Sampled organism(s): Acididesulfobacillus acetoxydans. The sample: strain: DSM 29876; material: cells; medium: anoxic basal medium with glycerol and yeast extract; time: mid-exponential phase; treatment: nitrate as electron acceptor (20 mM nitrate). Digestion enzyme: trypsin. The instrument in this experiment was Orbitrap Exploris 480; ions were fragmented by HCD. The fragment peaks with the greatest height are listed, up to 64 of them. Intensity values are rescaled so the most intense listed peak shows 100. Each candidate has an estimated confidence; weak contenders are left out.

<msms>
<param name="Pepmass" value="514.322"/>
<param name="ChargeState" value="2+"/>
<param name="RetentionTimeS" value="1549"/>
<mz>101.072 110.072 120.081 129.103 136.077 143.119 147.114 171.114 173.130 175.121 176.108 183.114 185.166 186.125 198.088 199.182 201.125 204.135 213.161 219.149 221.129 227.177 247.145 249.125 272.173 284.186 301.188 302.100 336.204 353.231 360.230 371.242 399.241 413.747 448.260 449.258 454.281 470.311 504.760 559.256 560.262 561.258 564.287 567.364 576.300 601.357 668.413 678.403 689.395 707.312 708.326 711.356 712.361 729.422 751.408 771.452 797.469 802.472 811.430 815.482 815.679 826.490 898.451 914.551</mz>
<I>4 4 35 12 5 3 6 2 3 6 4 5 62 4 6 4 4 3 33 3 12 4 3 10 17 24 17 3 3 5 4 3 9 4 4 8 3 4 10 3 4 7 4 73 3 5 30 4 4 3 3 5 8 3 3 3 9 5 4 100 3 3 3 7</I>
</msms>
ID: LVFTPVRPV
Estimated probability: 99%
Theoretical neutral mass: 1026.6226 Da; Cleavages seen: 6 of 8; Species: Acididesulfobacillus acetoxydans; Measured neutral mass: 1026.629 Da; Peptide ends: one end was not made by the enzyme; Stretches of unproven order: R7-V9
Annotated peaks:
y3: 371.24
y4: 470.31
y5: 567.36
y5^2: 284.19
y6: 668.41
y7: 815.48
y8: 914.55
b2: 213.16
b3: 360.23
y3-H2O: 353.23
y7-H2O: 797.47
y7-H2O^2: 399.24
a2: 185.17
int(VF-CO): 219.15
int(FT-CO): 221.13
int(VF): 247.15
int(FT): 249.13
int(TPVR): 454.28
Imm-F: 120.08